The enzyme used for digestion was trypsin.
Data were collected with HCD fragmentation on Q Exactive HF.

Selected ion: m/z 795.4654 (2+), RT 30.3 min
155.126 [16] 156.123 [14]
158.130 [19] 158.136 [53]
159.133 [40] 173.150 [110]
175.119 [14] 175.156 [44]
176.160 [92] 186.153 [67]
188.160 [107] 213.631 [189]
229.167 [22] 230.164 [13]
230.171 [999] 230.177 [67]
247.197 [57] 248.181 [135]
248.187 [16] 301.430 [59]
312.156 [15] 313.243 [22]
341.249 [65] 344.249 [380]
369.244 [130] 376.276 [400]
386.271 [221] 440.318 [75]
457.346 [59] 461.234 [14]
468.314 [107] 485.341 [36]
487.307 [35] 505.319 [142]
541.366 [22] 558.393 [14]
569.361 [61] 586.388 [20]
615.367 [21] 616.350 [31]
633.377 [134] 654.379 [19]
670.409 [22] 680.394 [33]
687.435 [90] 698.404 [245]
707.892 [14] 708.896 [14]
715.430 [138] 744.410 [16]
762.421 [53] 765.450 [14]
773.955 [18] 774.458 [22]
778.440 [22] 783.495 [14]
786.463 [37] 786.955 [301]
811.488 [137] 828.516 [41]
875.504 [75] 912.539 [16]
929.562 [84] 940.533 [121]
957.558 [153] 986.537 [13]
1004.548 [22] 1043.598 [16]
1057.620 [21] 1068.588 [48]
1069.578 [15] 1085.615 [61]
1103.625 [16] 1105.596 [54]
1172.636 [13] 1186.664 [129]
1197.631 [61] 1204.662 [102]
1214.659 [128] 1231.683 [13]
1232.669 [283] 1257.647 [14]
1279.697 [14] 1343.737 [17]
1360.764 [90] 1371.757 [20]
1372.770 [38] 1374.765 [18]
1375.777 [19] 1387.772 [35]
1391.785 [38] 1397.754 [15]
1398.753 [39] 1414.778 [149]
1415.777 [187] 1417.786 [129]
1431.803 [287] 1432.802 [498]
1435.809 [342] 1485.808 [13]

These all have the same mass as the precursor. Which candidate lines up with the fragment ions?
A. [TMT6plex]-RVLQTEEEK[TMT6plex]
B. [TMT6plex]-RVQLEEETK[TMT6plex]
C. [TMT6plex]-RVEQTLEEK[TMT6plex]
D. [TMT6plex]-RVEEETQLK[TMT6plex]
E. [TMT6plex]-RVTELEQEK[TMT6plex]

Pick E, [TMT6plex]-RVTELEQEK[TMT6plex].

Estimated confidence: very strong
Peak labels:
cleaved tag: 230.171
y1: 376.276
b1: 386.271
a2: 457.346
b2-NH3: 468.314
b2: 485.341
y2-H2O: 487.307
y2: 505.319
a3: 558.393
b3-NH3: 569.361
b3: 586.388
y3-H2O: 615.367
y3-NH3: 616.350
y3: 633.377
a4: 687.435
b4-NH3: 698.404
b4: 715.430
y4-H2O: 744.410
y4: 762.421
p-H2O^2: 786.463
p-NH3^2: 786.955
b5-NH3: 811.488
b5: 828.516
y5: 875.504
a6: 929.562
b6-NH3: 940.533
b6: 957.558
y6-H2O: 986.537
y6: 1004.548
a7: 1057.620
b7-NH3: 1068.588
b7: 1085.615
y7: 1105.596
a8: 1186.664
b8-NH3: 1197.631
y8: 1204.662
b8: 1214.659